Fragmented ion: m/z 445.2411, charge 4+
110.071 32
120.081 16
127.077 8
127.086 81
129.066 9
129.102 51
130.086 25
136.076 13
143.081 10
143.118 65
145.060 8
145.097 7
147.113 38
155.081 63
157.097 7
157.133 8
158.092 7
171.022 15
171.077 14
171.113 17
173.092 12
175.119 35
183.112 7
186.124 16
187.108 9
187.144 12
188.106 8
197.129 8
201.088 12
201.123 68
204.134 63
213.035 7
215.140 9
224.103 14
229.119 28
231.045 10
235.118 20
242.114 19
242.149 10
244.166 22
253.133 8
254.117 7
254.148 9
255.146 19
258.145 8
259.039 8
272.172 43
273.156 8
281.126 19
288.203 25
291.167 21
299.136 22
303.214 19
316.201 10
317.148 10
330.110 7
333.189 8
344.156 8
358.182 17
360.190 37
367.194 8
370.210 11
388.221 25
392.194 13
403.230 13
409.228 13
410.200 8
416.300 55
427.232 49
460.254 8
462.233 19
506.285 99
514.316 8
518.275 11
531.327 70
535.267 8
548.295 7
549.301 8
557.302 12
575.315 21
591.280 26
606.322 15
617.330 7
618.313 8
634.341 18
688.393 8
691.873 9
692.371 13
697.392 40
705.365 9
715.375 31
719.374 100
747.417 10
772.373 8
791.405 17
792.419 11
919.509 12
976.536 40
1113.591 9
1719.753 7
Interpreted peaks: {"y1": 175.119, "y2": 272.172, "y3": 409.228, "y4": 506.285, "y5": 634.341, "y6": 747.417, "y8": 919.509, "y8++": 460.254, "y9": 976.536, "y10": 1113.591, "y10++": 557.302, "y13++": 691.873, "b2": 129.066, "b3": 242.149, "y1-NH3": 158.092, "y2-NH3": 255.146, "y10-H2O++": 548.295, "immonium H": 110.071, "y13++ isotope": 692.371}
Rank 1: GALGPPTAHGATLQPHPR, 99%
Modified residues: none | Elemental formula: C78H124N26O22 | Error: -1.7 ppm | Explained intensity: 20% | Backbone bonds with an ion: 12 of 17 | Protein: Thyroid receptor-interacting protein 6 (Trip6, Q9Z1Y4) | Position in protein: 26-43 | Species: Mus musculus | Measured neutral mass: 1776.935 Da

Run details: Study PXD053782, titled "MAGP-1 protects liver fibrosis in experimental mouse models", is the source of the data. The sample originates from Mus musculus. Protease: trypsin. Spectra from LTQ Orbitrap Elite, fragmentation method HCD.